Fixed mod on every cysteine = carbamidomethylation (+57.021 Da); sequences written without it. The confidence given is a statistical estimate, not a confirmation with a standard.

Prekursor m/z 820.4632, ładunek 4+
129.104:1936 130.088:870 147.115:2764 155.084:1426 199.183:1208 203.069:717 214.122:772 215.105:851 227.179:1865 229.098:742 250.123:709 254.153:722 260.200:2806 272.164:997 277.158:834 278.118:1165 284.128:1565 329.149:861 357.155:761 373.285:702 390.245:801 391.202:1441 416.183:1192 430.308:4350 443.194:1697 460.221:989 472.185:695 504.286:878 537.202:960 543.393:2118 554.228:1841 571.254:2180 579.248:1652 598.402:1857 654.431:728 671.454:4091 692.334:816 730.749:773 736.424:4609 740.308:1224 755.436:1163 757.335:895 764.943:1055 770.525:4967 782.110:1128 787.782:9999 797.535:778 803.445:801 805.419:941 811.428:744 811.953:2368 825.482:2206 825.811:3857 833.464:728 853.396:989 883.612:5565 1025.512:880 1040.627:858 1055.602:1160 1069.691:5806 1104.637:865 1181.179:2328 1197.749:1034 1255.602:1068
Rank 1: DSVNYLLLPGPPNELKPMFLNEAKPLLQK (confidence 90%)
Chemical formula: C152H244N36O42S
Precursor mass error: +13.8 ppm
Matched intensity: 41%
Bonds covered: 14 of 28
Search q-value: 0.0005
Protein's organism: Carnobacterium divergens
Order taken from the database: D1-S2, V3-N4, P12-K16, P17-L20, N21-E22, A23-K24, P25-Q28
Annotated peaks: 129.104 -> y1-H2O | 130.088 -> y1-NH3 | 147.115 -> y1 | 203.069 -> b2 | 284.128 -> b3-H2O | 390.245 -> internal YLL | 391.202 -> internal NYL | 416.183 -> b4 | 504.286 -> internal NYLL | 579.248 -> b5 | 598.402 -> y5 | 692.334 -> b6 | 736.424 -> y19³⁺ | 755.436 -> y20³⁺ | 764.943 -> y13²⁺ | 787.782 -> y21³⁺ | 797.535 -> y7 | 805.419 -> b7 | 825.482 -> y22³⁺ | 825.811 -> y22³⁺ iso1 | 1040.627 -> y9 | 1055.602 -> y18²⁺ | 1181.179 -> y21²⁺
Probably mixed in: VDNNQWLVQIGILK, 2+, precursor 820.48. Ions: 215.105 -> b2 | 260.200 -> y2 | 329.149 -> b3 | 373.285 -> y3 | 430.308 -> y4 | 443.194 -> b4 | 543.393 -> y5 | 571.254 -> b5 | 671.454 -> y6 | 757.335 -> b6 | 770.525 -> y7 | 883.612 -> y8 | 1069.691 -> y9 | 1197.749 -> y10

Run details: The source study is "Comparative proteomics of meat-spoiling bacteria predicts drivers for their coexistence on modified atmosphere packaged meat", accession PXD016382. Peptides were produced with trypsin as the protease. MS/MS on Q Exactive HF-X, fragmentation by HCD.